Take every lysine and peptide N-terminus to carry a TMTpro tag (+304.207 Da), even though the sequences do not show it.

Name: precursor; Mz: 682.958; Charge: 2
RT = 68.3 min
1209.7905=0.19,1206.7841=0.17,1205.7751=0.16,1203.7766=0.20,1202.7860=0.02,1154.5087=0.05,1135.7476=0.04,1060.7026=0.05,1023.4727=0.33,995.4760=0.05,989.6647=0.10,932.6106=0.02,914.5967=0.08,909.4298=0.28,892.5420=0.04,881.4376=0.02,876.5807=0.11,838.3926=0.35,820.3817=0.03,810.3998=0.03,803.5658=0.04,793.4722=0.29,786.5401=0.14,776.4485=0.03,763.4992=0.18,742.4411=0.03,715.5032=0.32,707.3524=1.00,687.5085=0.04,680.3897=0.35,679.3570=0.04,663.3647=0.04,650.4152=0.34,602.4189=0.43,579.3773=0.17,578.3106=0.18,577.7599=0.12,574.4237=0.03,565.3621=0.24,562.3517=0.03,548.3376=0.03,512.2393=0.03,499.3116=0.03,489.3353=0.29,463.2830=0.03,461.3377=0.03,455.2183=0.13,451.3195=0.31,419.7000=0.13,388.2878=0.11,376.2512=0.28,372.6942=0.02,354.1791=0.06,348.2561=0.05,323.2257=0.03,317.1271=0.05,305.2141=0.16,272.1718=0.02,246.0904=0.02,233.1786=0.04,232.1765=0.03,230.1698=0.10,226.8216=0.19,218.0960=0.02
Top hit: ALLIAQK (prob. 99%)
Formula: C51[13C]14H115N11[15N]4O15 | Bonds covered: 6 of 6 | Source protein: Soluble lytic murein transglycosylase (Bd1285, Q6MNH0) | Location: 198-204 | Species: Bdellovibrio bacteriovorus | Precursor neutral mass: 1363.901 Da | Residues the ladder does not order: none
Matched peaks:
y1	451.3195
y2	579.3773
y3	650.4152
y4	763.4992
y5	876.5807
y6	989.6647
b1	376.2512
b2	489.3353
b3	602.4189
b4	715.5032
b5	786.5401
b6	914.5967
y2-NH3	562.3517
a1	348.2561
a2	461.3377
a3	574.4237
a4	687.5085
whole tag	305.2141
Another precursor seems to contribute: GTDEMANMVIDNK, 3+, precursor 682.69. Ions: b2 463.2830, y2 565.3621, b3 578.3106, y3 680.3897, b4 707.3524, y4 793.4722, b5 838.3926, y5 892.5420, b6 909.4298, b7 1023.4727, b8 1154.5087

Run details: Source species: Bdellovibrio bacteriovorus HD100. Experimental condition: strain: HD100 and K-12 MG1655; material: cell pellet; genotype: wild type; medium: Ca/HEPES buffer. Digestion protease: trypsin. MS/MS acquired on Orbitrap Fusion Lumos.